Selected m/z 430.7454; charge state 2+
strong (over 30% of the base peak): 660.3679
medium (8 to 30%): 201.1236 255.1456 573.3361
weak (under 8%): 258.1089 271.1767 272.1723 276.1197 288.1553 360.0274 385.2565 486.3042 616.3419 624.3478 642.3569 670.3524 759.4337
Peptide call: TVSSTIPR
Reliability: 0.99
Next best: none in contention
Modified residues: none
Elemental formula: C36H65N11O13
Calculated mass: 859.4763 Da
Mass error: -0.1 ppm
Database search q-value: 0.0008
Protein: Fatty acid synthase subunit alpha (FAS2, P19097)
Location: 625-632
Order taken from the database: P7-R8
Fragment assignments:
- 201.1236: b2
- 255.1456: y2-NH3
- 258.1089: int. SST-H2O
- 272.1723: y2
- 276.1197: int. SST
- 288.1553: b3
- 385.2565: y3
- 486.3042: y4
- 573.3361: y5
- 642.3569: y6-H2O
- 660.3679: y6
- 759.4337: y7

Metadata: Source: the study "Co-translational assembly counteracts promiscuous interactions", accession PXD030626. The sample is from Saccharomyces cerevisiae. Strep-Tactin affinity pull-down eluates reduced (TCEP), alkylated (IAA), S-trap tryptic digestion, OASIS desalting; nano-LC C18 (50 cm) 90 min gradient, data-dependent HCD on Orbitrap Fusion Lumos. Experimental condition: material: affinity pull-down eluate. The proteins were cleaved with trypsin. Spectrometer: Orbitrap Fusion Lumos. Note that fragments of known charge are reported as if singly charged.